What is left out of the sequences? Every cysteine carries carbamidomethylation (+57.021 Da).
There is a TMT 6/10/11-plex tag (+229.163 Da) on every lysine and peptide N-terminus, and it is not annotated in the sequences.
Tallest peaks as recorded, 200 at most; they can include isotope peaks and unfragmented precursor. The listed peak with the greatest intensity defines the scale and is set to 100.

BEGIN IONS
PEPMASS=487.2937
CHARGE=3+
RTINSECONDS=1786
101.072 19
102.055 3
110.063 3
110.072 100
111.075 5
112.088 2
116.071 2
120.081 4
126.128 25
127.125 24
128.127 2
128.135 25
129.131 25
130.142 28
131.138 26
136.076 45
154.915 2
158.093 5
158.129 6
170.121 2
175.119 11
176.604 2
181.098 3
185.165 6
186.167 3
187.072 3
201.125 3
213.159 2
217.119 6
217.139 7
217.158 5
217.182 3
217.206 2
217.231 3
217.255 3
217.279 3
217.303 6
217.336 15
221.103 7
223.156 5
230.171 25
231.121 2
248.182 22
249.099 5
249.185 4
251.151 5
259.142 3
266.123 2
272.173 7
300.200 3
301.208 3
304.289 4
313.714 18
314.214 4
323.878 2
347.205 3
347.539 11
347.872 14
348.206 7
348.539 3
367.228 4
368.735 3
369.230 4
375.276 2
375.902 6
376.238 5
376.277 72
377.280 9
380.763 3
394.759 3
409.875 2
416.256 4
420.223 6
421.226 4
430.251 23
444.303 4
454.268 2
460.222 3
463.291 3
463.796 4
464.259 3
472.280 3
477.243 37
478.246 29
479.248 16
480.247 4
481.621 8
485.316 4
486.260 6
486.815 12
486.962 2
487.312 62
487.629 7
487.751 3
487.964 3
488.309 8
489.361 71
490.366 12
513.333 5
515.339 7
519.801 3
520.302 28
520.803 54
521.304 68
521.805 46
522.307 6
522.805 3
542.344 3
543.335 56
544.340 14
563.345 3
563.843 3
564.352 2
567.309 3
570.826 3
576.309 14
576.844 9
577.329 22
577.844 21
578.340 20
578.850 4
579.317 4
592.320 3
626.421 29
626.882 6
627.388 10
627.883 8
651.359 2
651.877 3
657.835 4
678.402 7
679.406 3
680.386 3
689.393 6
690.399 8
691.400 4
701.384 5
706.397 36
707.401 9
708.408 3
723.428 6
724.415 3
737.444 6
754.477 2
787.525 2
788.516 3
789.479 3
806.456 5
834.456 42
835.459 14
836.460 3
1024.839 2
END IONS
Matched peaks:
* 101.072 = immonium Q
* 102.055 = immonium E
* 110.072 = immonium H
* 111.075 = immonium H 13C
* 126.128 = reporter ion
* 127.125 = reporter ion
* 128.127 = reporter ion
* 128.135 = reporter ion
* 129.131 = reporter ion
* 130.142 = reporter ion
* 131.138 = reporter ion
* 136.076 = immonium Y
* 223.156 = int(HL-CO)
* 230.171 = tag ion
* 251.151 = int(HL)
* 301.208 = b1
* 313.714 = y3++
* 314.214 = y3++ 13C
* 369.230 = y4-NH3++
* 376.277 = y1
* 377.280 = y1 13C
* 430.251 = b2
* 481.621 = precursor-NH3+++
* 489.361 = y2
* 490.366 = y2 13C
* 515.339 = a3
* 543.335 = b3
* 544.340 = b3 13C
* 626.421 = y3
* 678.402 = a4
* 679.406 = a4 13C
* 706.397 = b4
* 707.401 = b4 13C
* 708.408 = b4 13C2
* 754.477 = y4
* 834.456 = b5
* 835.459 = b5 13C
* 836.460 = b5 13C2
Proposed sequence: AELYQHLK (very strong, 99%)
Modifications: only the fixed ones | Theoretical neutral mass: 1458.8600 Da | Precursor neutral mass: 1458.859 Da

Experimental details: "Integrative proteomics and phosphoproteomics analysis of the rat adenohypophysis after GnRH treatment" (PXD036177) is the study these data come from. Species of origin: Rattus norvegicus. Experimental condition: material: adenohypophysis; multiplexed conditions: negative control and GnRH (gonadorelin) treated. Protease: trypsin. Note that the data were acquired on Q Exactive HF with HCD fragmentation.